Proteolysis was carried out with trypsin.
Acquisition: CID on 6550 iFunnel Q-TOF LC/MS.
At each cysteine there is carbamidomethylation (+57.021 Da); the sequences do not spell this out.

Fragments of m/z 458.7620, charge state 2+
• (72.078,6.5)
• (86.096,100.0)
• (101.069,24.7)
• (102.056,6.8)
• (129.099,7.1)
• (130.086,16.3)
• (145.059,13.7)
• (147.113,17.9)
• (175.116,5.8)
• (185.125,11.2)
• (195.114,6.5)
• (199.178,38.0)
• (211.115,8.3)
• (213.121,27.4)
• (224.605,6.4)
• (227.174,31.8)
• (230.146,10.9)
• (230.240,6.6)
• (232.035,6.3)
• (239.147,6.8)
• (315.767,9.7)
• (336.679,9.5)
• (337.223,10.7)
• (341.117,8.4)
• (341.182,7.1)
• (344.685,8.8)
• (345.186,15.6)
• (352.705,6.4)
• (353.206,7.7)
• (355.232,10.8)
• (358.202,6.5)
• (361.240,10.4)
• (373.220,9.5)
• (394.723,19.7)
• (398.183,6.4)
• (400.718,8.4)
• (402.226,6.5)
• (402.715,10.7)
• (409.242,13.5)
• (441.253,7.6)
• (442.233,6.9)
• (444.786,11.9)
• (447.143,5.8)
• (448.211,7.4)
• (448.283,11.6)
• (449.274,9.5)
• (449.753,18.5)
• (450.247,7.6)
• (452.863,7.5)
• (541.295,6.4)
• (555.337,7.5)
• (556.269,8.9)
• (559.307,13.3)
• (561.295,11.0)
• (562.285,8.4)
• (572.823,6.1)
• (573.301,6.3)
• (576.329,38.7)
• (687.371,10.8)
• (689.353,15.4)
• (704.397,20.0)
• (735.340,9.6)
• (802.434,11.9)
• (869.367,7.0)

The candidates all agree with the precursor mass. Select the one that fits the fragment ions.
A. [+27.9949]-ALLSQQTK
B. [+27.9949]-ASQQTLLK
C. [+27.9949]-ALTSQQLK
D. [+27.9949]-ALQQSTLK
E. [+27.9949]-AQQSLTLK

Answer: D
How many b and y ions does each candidate match? 6 for A, 2 for B, 5 for C, 10 for D and 4 for E.

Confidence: probable
Fragment annotation: 86.096 [immonium L/I], 576.329 [y5], 213.121 [b2], 704.397 [y6], 449.753 [p-H2O 2+], 147.113 [y1], 130.086 [y1-NH3], 409.242 [y7 2+], 559.307 [y5-NH3], 448.283 [y4], 185.125 [a2], 687.371 [y6-NH3], 361.240 [y3], 556.269 [b5], 450.247 [p-NH3 2+], 341.182 [b3], 195.114 [b2-H2O], 352.705 [y6 2+]